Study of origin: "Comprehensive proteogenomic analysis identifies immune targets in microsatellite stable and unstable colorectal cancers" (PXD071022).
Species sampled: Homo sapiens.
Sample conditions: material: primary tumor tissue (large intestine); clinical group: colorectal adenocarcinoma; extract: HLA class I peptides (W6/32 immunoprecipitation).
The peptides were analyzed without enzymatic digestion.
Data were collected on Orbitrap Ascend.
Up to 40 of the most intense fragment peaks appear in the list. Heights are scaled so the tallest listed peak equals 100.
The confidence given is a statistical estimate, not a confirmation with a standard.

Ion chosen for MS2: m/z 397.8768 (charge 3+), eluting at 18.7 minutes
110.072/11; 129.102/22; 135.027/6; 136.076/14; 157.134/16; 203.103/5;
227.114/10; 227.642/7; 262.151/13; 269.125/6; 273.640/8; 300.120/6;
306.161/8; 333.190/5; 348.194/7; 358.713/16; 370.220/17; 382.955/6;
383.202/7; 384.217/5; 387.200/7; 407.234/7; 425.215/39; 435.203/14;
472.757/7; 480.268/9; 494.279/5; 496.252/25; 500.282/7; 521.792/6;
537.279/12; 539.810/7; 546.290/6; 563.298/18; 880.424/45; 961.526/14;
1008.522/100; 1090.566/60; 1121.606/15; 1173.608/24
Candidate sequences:
1. TERIEKERM 99%
Modified residues: none | Explained intensity: 27% | Backbone bonds with an ion: 8 of 8 | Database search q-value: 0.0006 | Protein match: SWI/SNF-related matrix-associated actin-dependent regulator of chromatin subfamily A member 2 (SMARCA2, P51531) | Neutral mass: 1190.609 Da
Fragment assignments:
- 1090.566: y8
- 563.298: y4
- 435.203: y3
- 961.526: y7
- 537.279: y8-NH3(2+)
- 273.640: y4-NH3(2+)
- 306.161: y2
- 387.200: b3
- 500.282: b4
- 472.757: y7-NH3(2+)
- 521.792: b8(2+)
- 203.103: a2